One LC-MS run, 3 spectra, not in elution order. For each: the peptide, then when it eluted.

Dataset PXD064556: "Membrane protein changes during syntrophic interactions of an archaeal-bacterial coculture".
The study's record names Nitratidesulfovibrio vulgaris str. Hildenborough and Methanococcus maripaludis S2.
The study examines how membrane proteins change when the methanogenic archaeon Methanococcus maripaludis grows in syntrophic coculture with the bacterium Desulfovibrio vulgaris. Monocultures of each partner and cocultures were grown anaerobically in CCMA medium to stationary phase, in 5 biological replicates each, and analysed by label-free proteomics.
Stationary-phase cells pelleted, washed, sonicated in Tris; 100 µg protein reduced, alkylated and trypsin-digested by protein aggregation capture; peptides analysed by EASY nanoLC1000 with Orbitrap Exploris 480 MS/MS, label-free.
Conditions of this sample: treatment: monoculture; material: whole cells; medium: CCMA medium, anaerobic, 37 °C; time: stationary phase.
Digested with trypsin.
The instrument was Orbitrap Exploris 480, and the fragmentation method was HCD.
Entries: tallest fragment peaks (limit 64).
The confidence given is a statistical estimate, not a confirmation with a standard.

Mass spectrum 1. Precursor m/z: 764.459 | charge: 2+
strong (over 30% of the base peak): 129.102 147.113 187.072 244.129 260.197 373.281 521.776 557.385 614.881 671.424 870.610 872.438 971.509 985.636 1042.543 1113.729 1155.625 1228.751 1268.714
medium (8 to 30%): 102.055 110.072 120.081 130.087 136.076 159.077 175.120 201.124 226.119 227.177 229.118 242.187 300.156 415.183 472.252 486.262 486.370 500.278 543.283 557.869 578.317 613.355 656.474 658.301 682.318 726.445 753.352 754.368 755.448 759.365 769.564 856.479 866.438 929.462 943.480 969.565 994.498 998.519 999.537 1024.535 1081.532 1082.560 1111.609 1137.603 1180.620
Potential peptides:
- GEIDKDTLVALILK	near certain
Ions assigned: 102.055 immonium E, 129.102 y(1)-H2O, 130.087 y(1)-NH3, 147.113 y(1), 159.077 a(2), 187.072 b(2), 201.124 ID-CO internal, 227.177 LI internal, 229.118 ID internal, 242.187 y(2)-H2O, 244.129 DK internal, 260.197 y(2), 300.156 b(3), 373.281 y(3), 415.183 b(4), 486.262 b(9)^2, 486.370 y(4), 521.776 b(10)^2, 543.283 b(5), 578.317 b(11)^2, 614.881 y(11)^2, 656.474 y(6), 658.301 b(6), 671.424 y(12)^2, 755.448 prec-H2O^2, 769.564 y(7), 870.610 y(8), 872.438 b(8), 971.509 b(9), 985.636 y(9), 1024.535 b(10)-H2O, 1042.543 b(10), 1113.729 y(10), 1137.603 b(11)-H2O, 1155.625 b(11), 1228.751 y(11), 1268.714 b(12)
tR = 40.2 min

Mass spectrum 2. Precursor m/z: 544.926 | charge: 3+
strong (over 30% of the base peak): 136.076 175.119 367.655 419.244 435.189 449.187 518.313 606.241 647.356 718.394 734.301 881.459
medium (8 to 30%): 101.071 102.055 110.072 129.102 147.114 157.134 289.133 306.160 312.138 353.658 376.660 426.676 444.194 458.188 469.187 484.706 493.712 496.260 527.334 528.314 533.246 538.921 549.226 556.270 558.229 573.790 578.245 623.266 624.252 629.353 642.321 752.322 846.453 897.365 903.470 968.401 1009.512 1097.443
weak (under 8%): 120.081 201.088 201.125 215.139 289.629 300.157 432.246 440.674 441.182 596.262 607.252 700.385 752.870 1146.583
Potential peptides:
- EGYHHQYAEVIMR	near certain
Ions assigned: 101.071 immonium Q, 102.055 a(1), 110.072 immonium H, 136.076 immonium Y, 175.119 y(1), 201.088 AE internal, 289.133 y(2)-NH3, 300.157 AEV internal, 306.160 y(2), 367.655 b(6)-H2O^2, 376.660 b(6)^2, 419.244 y(3), 449.187 b(7)-H2O^2, 458.188 b(7)^2, 469.187 b(4)-H2O, 484.706 b(8)-H2O^2, 493.712 b(8)^2, 496.260 y(8)-H2O^2, 518.313 y(4), 538.921 prec-H2O^3, 549.226 b(9)-H2O^2, 558.229 b(9)^2, 573.790 y(9)^2, 596.262 a(5), 606.241 b(5)-H2O, 624.252 b(5), 629.353 y(5)-H2O, 642.321 y(10)^2, 647.356 y(5), 700.385 y(6)-H2O, 718.394 y(6), 734.301 b(6)-H2O, 881.459 y(7), 897.365 b(7)-H2O, 968.401 b(8)-H2O, 1009.512 y(8), 1097.443 b(9)-H2O, 1146.583 y(9)
tR = 19.6 min

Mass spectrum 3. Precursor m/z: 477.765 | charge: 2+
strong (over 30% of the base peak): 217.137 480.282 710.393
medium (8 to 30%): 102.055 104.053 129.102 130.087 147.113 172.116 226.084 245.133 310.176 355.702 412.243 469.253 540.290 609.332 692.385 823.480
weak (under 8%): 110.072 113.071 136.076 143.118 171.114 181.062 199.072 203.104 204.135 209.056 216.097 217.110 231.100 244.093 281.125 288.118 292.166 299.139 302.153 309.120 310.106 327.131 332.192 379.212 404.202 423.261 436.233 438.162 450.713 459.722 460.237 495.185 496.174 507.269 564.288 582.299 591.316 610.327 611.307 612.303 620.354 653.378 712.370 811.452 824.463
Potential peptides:
- MIGLAHGAGK	near certain
Ions assigned: 104.053 immonium M, 110.072 immonium H, 129.102 y(1)-H2O, 130.087 y(1)-NH3, 143.118 IG-CO internal, 147.113 y(1), 171.114 IG internal, 204.135 y(2), 217.137 a(2), 245.133 b(2), 302.153 b(3), 332.192 y(4), 355.702 y(8)^2, 379.212 GLAH internal, 412.243 y(9)^2, 469.253 y(5), 540.290 y(6), 653.378 y(7), 710.393 y(8), 823.480 y(9)
tR = 12.1 min